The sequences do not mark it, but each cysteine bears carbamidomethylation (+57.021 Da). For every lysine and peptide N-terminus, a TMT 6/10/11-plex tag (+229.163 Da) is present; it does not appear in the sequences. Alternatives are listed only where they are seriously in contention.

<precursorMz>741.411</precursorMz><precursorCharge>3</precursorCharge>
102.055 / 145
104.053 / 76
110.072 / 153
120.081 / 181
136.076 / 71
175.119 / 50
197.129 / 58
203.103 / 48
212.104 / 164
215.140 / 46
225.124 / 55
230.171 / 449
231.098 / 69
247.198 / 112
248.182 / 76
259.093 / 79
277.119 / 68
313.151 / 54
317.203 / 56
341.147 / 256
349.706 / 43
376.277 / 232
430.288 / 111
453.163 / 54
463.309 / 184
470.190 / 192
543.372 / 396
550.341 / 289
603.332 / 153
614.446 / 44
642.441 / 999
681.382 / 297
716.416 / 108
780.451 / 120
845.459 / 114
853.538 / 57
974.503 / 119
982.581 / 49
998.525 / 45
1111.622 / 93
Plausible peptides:
- SILVPNEELSMVMSSK	0.99
Formula: C91[13C]8H170N20[15N]2O30S2; Calculated mass: 2221.2104 Da; Share of listed intensity explained: 75%; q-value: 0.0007; Protein match: Protein ELYS (AHCTF1, Q8WYP5); Protein positions: 2030-2045; Protein's organism: Homo sapiens; Neutral mass: 2221.211 Da; Residues the ladder does not order: P5-N6, S10-M11
Peak labels:
102.055 / 145 = imm(E)
104.053 / 76 = imm(M)
110.072 / 153 = ?
120.081 / 181 = ?
136.076 / 71 = ?
175.119 / 50 = ?
197.129 / 58 = VP internal
203.103 / 48 = ?
212.104 / 164 = PN internal
215.140 / 46 = ?
225.124 / 55 = ?
230.171 / 449 = tag ion
231.098 / 69 = EE-28 internal
247.198 / 112 = ?
248.182 / 76 = ?
259.093 / 79 = EE internal
277.119 / 68 = ?
313.151 / 54 = ?
317.203 / 56 = b1
341.147 / 256 = PNE internal
349.706 / 43 = ?
376.277 / 232 = y1
430.288 / 111 = b2
453.163 / 54 = ?
463.309 / 184 = y2
470.190 / 192 = PNEE internal
543.372 / 396 = b3
550.341 / 289 = y3
603.332 / 153 = ?
614.446 / 44 = a4
642.441 / 999 = b4
681.382 / 297 = y4
716.416 / 108 = ?
780.451 / 120 = y5
845.459 / 114 = ?
853.538 / 57 = b6
974.503 / 119 = ?
982.581 / 49 = b7
998.525 / 45 = y7
1111.622 / 93 = b8

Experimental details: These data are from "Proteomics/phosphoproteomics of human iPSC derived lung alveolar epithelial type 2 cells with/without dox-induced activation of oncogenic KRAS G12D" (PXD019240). The biological source of the sample is Homo sapiens. Experimental condition: strain: iPSC line with NKX2-1 GFP and SFTPC tdTomato reporters; material: iPSC-derived alveolar epithelial type 2 cells; genotype: doxycycline-inducible KRAS G12D in AAVS1; extract: whole proteome; tmt mix: doxycycline vs vehicle. Enzyme used for proteolysis: trypsin. The mass spectrometer was Q Exactive HF-X. Multiply charged fragments may be listed at their singly charged m/z, since the data were charge-deconvoluted.